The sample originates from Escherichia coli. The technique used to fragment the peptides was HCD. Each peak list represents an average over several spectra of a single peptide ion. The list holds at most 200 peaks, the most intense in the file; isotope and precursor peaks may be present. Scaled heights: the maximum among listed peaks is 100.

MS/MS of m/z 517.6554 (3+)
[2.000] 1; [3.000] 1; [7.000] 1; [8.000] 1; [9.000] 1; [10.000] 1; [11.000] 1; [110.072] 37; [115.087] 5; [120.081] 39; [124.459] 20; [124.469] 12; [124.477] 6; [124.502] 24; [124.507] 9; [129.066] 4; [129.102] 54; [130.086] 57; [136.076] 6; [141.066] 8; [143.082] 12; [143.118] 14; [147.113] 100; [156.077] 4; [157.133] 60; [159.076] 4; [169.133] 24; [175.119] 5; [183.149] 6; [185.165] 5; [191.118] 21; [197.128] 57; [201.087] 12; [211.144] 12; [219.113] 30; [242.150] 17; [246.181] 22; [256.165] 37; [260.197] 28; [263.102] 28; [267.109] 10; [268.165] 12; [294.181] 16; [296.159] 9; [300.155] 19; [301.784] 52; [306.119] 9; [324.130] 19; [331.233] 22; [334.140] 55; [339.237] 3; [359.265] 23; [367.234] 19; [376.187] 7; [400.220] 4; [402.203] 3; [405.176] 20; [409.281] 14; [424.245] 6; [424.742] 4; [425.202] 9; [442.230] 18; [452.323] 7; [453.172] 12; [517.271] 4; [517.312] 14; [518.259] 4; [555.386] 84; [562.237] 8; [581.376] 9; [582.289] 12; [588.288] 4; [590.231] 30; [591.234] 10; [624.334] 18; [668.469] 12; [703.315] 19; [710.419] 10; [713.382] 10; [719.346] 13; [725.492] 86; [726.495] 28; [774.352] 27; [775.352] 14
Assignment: QLAEISALGLPVIVK
Estimated confidence: 99%
Chemical formula: C72H127N17O20
Theoretical neutral mass: 1549.9443 Da
Matched intensity: 38%
Bonds covered: 9 of 14
Species: Escherichia coli
Order not fixed by the main ion series: Q1-L2, A3-E4, I5-A7, P11-V12
Assignments: 129.102: y1-18, 130.086: y1-17, 147.113: y1, 242.150: b2, 246.181: y2, 268.165: internal GLP, 296.159: b3-17, 359.265: y3, 367.234: internal GLPV, 409.281: internal PVIV, 425.202: b4-17, 442.230: b4, 555.386: y5, 624.334: b6-18, 668.469: y6, 713.382: b7, 725.492: y7, 726.495: y7 isotope